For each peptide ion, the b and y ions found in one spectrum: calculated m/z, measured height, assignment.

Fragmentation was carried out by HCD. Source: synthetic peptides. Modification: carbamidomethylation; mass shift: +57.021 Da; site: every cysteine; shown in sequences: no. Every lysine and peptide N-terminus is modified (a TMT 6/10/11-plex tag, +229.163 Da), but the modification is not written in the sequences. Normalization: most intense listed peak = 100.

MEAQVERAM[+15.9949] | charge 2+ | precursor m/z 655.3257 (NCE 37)
(166.053 : 15) "y1"
(237.090 : 10) "y2"
(361.211 : 23) "b1"
(375.184 : 3) "y6^2"
(393.191 : 4) "y3"
(490.253 : 42) "b2"
(522.234 : 2) "y4"
(537.284 : 52) "b7^2"
(561.290 : 38) "b3"
(572.803 : 19) "b8^2"
(621.302 : 3) "y5"
(689.349 : 100) "b4"
(749.361 : 3) "y6"
(788.417 : 53) "b5"
(820.398 : 4) "y7"
(917.460 : 51) "b6"
(949.441 : 5) "y8"

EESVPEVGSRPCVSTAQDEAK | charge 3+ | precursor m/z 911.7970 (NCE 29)
(359.213 : 26) "b1"
(376.276 : 32) "y1"
(447.313 : 32) "y2"
(488.255 : 30) "b2"
(575.287 : 47) "b3"
(576.355 : 54) "y3"
(650.341 : 29) "b10^2"
(674.356 : 84) "b4"
(691.382 : 15) "y4"
(698.867 : 1) "b11^2"
(717.858 : 7) "y11^2"
(771.409 : 2) "b5"
(778.882 : 2) "b12^2"
(795.909 : 3) "y12^2"
(819.441 : 11) "y5"
(828.417 : 4) "b13^2"
(839.425 : 2) "y13^2"
(867.936 : 8) "y14^2"
(890.478 : 19) "y6"
(900.451 : 38) "b6"
(917.470 : 49) "y15^2"
(922.456 : 6) "b15^2"
(957.975 : 4) "b16^2"
(981.991 : 3) "y16^2"
(991.526 : 9) "y7"
(999.520 : 15) "b7"
(1022.004 : 13) "b17^2"
(1030.518 : 100) "y17^2"
(1056.541 : 5) "b8"
(1078.558 : 18) "y8"
(1079.518 : 69) "b18^2"
(1123.568 : 29) "y19^2"
(1143.573 : 4) "b9"
(1144.039 : 24) "b19^2"
(1177.626 : 5) "y9"
(1179.558 : 15) "b20^2"
(1188.089 : 23) "y20^2"
(1299.674 : 3) "b10"
(1337.657 : 2) "y10"
(1434.710 : 28) "y11"
(1734.864 : 2) "y14"

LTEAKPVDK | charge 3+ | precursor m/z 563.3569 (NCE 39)
(343.254 : 30) "b1"
(376.276 : 100) "y1"
(444.302 : 12) "b2"
(491.303 : 23) "y2"
(501.323 : 67) "b5^2"
(522.845 : 10) "y5^2"
(549.850 : 6) "b6^2"
(558.363 : 35) "y6^2"
(573.345 : 34) "b3"
(590.371 : 5) "y3"
(599.384 : 13) "b7^2"
(622.884 : 13) "y7^2"
(644.382 : 17) "b4"
(656.897 : 53) "b8^2"
(673.408 : 32) "y8^2"
(687.424 : 98) "y4"

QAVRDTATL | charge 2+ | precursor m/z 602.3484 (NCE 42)
(132.102 : 27) "y1"
(233.150 : 57) "y2"
(304.187 : 2) "y3"
(342.721 : 22) "b4^2"
(358.229 : 66) "b1"
(400.235 : 100) "b5^2"
(429.266 : 85) "b2"
(450.759 : 23) "b6^2"
(486.277 : 26) "b7^2"
(528.334 : 100) "b3"
(536.801 : 29) "b8^2"
(676.362 : 10) "y6"
(775.431 : 11) "y7"
(846.468 : 33) "y8"
(900.510 : 5) "b6"
(971.547 : 4) "b7"

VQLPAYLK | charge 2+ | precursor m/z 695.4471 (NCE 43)
(329.239 : 54) "b1"
(376.276 : 38) "y1"
(457.297 : 100) "b2"
(489.360 : 20) "y2"
(570.381 : 29) "b3"
(652.423 : 19) "y3"
(667.434 : 4) "b4"
(723.460 : 7) "y4"
(738.471 : 8) "b5"
(820.513 : 51) "y5"
(901.534 : 6) "b6"
(933.597 : 5) "y6"
(1061.656 : 2) "y7"

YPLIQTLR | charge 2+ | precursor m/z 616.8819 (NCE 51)
(175.119 : 69) "y1"
(288.203 : 13) "y2"
(389.251 : 7) "y3"
(393.234 : 100) "b1"
(490.286 : 33) "b2"
(517.309 : 6) "y4"
(603.370 : 65) "b3"
(630.393 : 6) "y5"
(716.454 : 12) "b4"
(743.477 : 4) "y6"
(840.530 : 10) "y7"
(844.513 : 2) "b5"

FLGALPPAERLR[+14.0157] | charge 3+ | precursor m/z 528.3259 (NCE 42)
(189.135 : 27) "y1"
(229.664 : 9) "y3^2"
(302.219 : 5) "y2"
(377.239 : 28) "b1"
(378.230 : 26) "y6^2"
(426.756 : 57) "y7^2"
(458.320 : 5) "y3"
(483.298 : 3) "y8^2"
(490.323 : 13) "b2"
(547.344 : 76) "b3"
(587.362 : 2) "y4"
(603.870 : 7) "y11^2"
(618.381 : 100) "b4"
(641.379 : 11) "b10^2"
(658.399 : 4) "y5"
(731.465 : 23) "b5"
(755.452 : 20) "y6"
(852.505 : 17) "y7"
(965.589 : 1) "y8"
(1093.648 : 2) "y10"

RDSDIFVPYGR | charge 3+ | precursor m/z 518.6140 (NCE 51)
(175.119 : 24) "y1"
(193.639 : 7) "b1^2"
(232.140 : 9) "y2"
(246.632 : 2) "y4^2"
(251.153 : 23) "b2^2"
(294.669 : 10) "b3^2"
(352.182 : 100) "b4^2"
(386.271 : 4) "b1"
(395.204 : 12) "y3"
(408.724 : 5) "b5^2"
(482.258 : 4) "b6^2"
(492.257 : 28) "y4"
(501.298 : 2) "b2"
(588.330 : 4) "b3"
(591.325 : 5) "y5"
(703.357 : 40) "b4"
(738.393 : 3) "y6"
(816.441 : 5) "b5"
(851.477 : 1) "y7"
(963.510 : 2) "b6"

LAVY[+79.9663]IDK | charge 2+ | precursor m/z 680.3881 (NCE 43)
(343.254 : 85) "b1"
(376.276 : 100) "y1"
(414.291 : 83) "b2"
(491.303 : 27) "y2"
(513.360 : 43) "b3"
(604.387 : 18) "y3"
(756.389 : 21) "b4"
(847.416 : 12) "y4"
(869.474 : 4) "b5"
(946.485 : 8) "y5"
(984.500 : 12) "b6"
(1017.522 : 12) "y6"

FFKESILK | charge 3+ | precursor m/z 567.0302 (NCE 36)
(376.276 : 75) "y1"
(377.239 : 50) "b1"
(441.286 : 25) "b3^2"
(489.360 : 75) "y2"
(505.807 : 75) "b4^2"
(549.323 : 100) "b5^2"
(588.392 : 50) "y6^2"
(602.444 : 25) "y3"
(605.865 : 75) "b6^2"
(661.926 : 100) "y7^2"
(662.407 : 100) "b7^2"
(689.476 : 75) "y4"
(818.518 : 50) "y5"